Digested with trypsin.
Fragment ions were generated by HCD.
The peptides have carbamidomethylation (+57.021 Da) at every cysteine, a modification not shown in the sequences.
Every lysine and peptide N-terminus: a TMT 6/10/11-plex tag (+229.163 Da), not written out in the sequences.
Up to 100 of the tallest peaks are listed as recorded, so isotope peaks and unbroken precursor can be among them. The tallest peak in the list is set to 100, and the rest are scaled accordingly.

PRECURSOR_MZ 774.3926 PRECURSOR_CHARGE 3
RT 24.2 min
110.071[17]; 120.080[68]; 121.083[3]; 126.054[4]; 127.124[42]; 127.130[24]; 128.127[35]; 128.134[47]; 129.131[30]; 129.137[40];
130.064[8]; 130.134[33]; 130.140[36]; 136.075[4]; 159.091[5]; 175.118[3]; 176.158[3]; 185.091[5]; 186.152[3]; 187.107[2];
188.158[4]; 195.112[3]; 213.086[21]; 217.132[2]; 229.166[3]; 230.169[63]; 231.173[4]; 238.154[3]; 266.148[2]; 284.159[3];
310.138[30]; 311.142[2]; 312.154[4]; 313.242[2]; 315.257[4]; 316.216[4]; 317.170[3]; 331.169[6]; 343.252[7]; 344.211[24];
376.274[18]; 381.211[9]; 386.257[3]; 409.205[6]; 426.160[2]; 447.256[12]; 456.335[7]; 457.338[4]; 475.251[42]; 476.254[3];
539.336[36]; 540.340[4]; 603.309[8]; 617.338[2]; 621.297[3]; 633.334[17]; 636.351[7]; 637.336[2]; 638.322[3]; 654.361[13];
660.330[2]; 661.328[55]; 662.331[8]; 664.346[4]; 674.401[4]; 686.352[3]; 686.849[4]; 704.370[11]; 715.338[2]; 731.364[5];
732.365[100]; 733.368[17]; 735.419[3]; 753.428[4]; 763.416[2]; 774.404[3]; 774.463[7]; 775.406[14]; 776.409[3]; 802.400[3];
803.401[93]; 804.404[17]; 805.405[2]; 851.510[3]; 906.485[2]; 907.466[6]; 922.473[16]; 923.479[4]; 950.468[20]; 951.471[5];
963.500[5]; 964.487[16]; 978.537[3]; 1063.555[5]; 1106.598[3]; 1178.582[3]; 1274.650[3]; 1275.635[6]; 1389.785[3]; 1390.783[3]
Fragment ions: nothing assigned
Peptide call: none found